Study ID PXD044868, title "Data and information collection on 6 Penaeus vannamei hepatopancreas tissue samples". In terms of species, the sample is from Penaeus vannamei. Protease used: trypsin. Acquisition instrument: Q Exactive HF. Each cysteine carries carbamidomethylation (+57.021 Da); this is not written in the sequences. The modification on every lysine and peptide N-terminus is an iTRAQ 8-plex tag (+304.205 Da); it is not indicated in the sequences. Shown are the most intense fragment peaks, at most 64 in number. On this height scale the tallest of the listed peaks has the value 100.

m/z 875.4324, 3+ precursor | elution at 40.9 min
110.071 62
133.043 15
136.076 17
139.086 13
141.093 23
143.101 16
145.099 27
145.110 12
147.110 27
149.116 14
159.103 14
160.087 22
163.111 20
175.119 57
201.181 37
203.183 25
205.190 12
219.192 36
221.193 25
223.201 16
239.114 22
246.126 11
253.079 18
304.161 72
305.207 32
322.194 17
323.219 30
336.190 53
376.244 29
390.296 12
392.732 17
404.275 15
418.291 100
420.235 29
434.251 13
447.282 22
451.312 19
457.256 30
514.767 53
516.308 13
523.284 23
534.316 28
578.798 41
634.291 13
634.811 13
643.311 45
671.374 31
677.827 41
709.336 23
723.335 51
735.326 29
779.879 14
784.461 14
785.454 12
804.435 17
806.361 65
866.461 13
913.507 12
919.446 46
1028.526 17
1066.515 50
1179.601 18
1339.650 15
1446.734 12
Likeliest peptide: AASHLEDQECLFIATNTDER (prob. 90%)
PTMs: only the fixed ones
Molecular formula: C103[13C]7H174N31[15N]O40S
Calculated mass: 2623.2491 Da
Precursor mass error: +10.0 ppm
Explained intensity: 52%
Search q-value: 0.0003
From protein: 4-nitrophenylphosphatase (C7M84_010663, A0A423T3H2)
Species: Penaeus vannamei
Precursor neutral mass: 2623.275 Da
Residues whose order the peaks leave open: T15-D18
Annotation: 175.119 = y1, 304.161 = y2, 735.326 = y6, 806.361 = y7, 919.446 = y8, 1066.515 = y9, 1179.601 = y10, 1339.650 = y11, 376.244 = b1, 447.282 = b2, 534.316 = b3, 671.374 = b4, 336.190 = b4 2+, 784.461 = b5, 392.732 = b5 2+, 913.507 = b6, 457.256 = b6 2+, 1028.526 = b7, 514.767 = b7 2+, 578.798 = b8 2+, 643.311 = b9 2+, 723.335 = b10 2+, 779.879 = b11 2+, 516.308 = b3-H2O, 634.811 = b9-NH3 2+, 110.071 = immonium H, 133.043 = immonium C(cam)